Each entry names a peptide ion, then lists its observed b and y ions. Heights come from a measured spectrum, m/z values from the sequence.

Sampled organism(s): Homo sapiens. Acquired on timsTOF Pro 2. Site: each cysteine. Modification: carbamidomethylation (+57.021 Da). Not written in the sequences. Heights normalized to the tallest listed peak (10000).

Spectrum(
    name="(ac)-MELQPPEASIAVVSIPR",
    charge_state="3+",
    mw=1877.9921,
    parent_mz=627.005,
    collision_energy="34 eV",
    moz=np.array([272.172, 303.101, 416.185, 472.288, 571.356, 619.859, 668.385, 670.425, 741.462, 854.546, 941.578, 1012.615, 1141.658, 1238.710]),
    intensity=np.array([5474, 6318, 4626, 5073, 4578, 4229, 8008, 5322, 10000, 3184, 2140, 1493, 2686, 1841]),
    ion=["y2", "b2", "b3", "y4", "y5", "y12^2", "y13^2", "y6", "y7", "y8", "y9", "y10", "y11", "y12"]
)

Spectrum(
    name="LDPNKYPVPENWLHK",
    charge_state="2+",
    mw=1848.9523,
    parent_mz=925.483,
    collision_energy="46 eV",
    moz=np.array([284.172, 568.309, 583.335, 731.372, 828.425, 923.473, 927.493, 1119.595, 1267.632, 1282.658]),
    intensity=np.array([6841, 4407, 8091, 10000, 4407, 5063, 6445, 3486, 4080, 855]),
    ion=["y2", "b5", "y4", "b6", "b7", "y7", "b8", "y9", "b11", "y10"]
)

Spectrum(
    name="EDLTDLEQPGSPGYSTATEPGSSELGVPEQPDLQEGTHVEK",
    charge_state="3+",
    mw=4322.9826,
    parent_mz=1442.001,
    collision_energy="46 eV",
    moz=np.array([670.352, 687.320, 803.889, 853.423, 881.934, 927.453, 944.421, 1046.513, 1167.066, 1185.527, 1502.665, 1690.792]),
    intensity=np.array([5840, 5342, 10000, 745, 4844, 7764, 9253, 8013, 9067, 3665, 4038, 3540]),
    ion=["y6", "b6", "y14^2", "y15^2", "y16^2", "y8", "b8", "y19^2", "y22^2", "b11", "b14", "y33^2"]
)

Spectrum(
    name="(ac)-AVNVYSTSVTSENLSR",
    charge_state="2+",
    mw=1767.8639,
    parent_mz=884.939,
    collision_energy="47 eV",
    moz=np.array([426.235, 618.321, 806.400, 992.501, 1093.548, 1343.644]),
    intensity=np.array([5127, 3076, 10000, 5703, 3398, 4231]),
    ion=["b4", "y5", "y7", "y9", "y10", "y12"]
)

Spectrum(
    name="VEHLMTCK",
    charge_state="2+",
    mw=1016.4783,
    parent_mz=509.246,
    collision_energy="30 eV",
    moz=np.array([307.143, 366.177, 408.191, 479.261, 539.232, 610.302, 652.316, 789.375, 918.417]),
    intensity=np.array([9570, 3931, 5557, 6323, 4871, 4187, 10000, 6665, 6924]),
    ion=["y2", "b3", "y3", "b4", "y4", "b5", "y5", "y6", "y7"]
)

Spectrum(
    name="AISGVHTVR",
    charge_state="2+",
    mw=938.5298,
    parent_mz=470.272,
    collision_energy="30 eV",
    moz=np.array([272.160, 274.187, 329.182, 375.235, 512.294, 565.309, 611.362, 666.357, 668.384, 755.416, 765.425, 868.500]),
    intensity=np.array([232, 268, 468, 419, 2529, 131, 742, 331, 1597, 10000, 114, 257]),
    ion=["b3", "y2", "b4", "y3", "y4", "b6", "y5", "b7", "y6", "y7", "b8", "y8"]
)

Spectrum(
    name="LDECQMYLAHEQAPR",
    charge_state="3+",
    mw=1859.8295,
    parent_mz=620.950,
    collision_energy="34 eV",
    moz=np.array([229.118, 358.161, 369.188, 404.707, 461.249, 471.267, 542.780, 600.310, 608.301, 672.330, 737.369, 752.345, 777.291, 808.406, 874.380, 921.490, 1084.553, 1215.594]),
    intensity=np.array([3264, 5288, 8140, 4751, 6489, 6694, 5000, 950, 10000, 2561, 3843, 4587, 3430, 2561, 5166, 1694, 1694, 2231]),
    ion=["b2", "b3", "y6^2", "y7^2", "y8^2", "y4", "y9^2", "y5", "y10^2", "y11^2", "y6", "y12^2", "b6", "y7", "y14^2", "y8", "y9", "y10"]
)

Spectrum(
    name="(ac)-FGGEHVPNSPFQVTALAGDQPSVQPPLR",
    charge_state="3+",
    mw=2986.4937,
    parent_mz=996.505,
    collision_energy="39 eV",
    moz=np.array([385.256, 447.264, 482.309, 597.317, 606.278, 610.367, 632.836, 670.307, 719.841, 824.954, 862.426, 880.395, 893.520, 897.944, 926.455, 967.427, 983.968, 1011.044, 1021.579, 1047.998, 1136.606, 1193.627, 1253.604, 1264.664, 1371.204, 1377.749, 1438.675]),
    intensity=np.array([4568, 6924, 4951, 10000, 5527, 9663, 1443, 1202, 4470, 5674, 6104, 2644, 4807, 4568, 1971, 6924, 5771, 4182, 1875, 5288, 2212, 2981, 4326, 2595, 3462, 4712, 2837]),
    ion=["y3", "y8^2", "y4", "y11^2", "b11^2", "y5", "y12^2", "b12^2", "b13^2", "y16^2", "b16^2", "b8", "y8", "b17^2", "b18^2", "b9", "b19^2", "y19^2", "y9", "b20^2", "y10", "y11", "b24^2", "y12", "y26^2", "y13", "b13"]
)

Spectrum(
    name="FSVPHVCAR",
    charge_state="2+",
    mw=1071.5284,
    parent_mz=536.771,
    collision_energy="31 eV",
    moz=np.array([406.187, 505.255, 568.288, 642.314, 739.367, 838.435, 925.467]),
    intensity=np.array([2883, 3057, 306, 2445, 10000, 568, 633]),
    ion=["y3", "y4", "b5", "y5", "y6", "y7", "y8"]
)